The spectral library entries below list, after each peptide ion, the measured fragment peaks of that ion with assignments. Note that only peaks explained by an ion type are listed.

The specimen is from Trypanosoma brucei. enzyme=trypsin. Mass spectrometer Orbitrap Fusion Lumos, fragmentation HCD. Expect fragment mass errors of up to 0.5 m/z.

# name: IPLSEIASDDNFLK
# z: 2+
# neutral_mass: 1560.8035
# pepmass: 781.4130
#mz	Int.	label
147.11	18	y1
183.21	50	a2
211.18	49	b2
242.20	100	y2-H2O
260.17	14	y2
503.32	11	y4-H2O
521.37	14	y4
540.37	18	b5
636.36	15	y5
653.33	12	b6
725.14	15	y13++
838.47	20	y7
909.53	32	y8
910.53	17	y8 M+1
1022.58	19	y9
1151.61	12	y10
1238.70	43	y11
1239.66	26	y11 M+1
1351.79	17	y12
$$$$
Probability correct: 99%

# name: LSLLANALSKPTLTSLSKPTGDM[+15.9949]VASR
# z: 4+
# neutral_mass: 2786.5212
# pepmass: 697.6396
#mz	Int.	label
173.33	27	a2
183.29	10	b2-H2O
201.29	39	b2
296.33	52	b3-H2O
314.35	28	b3
475.54	32	y9++
539.53	13	y10++
579.40	18	y5
682.98	18	y13++
702.69	10	y20+++
733.74	18	y14++
788.02	47	y23+++
825.66	22	y24+++
863.36	12	y25+++
889.22	75	y17++
892.38	14	y26+++
949.57	100	y9
950.54	52	y9 M+1
996.82	39	y19++
1053.43	22	y20++
1164.65	12	y11
$$$$
Probability correct: 99%

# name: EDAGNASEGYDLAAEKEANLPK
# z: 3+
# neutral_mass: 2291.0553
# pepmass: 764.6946
#mz	Int.	label
217.17	25	a2
226.17	22	y2-H2O
227.10	33	b2-H2O or y2-NH3
244.19	100	y2
298.10	29	b3-H2O
355.23	21	b4-H2O
357.26	22	y3
470.24	20	b5-NH3
471.33	23	y4
540.31	26	b6-H2O
542.34	22	y5
592.27	26	y11++
647.33	22	b13++
671.44	23	y6
747.42	53	b15++
756.42	22	b8-H2O
760.07	40	y14++
799.50	25	y7
868.30	34	y16++
928.58	25	y8
999.62	31	y9
1070.66	41	y10
$$$$
Probability correct: 99%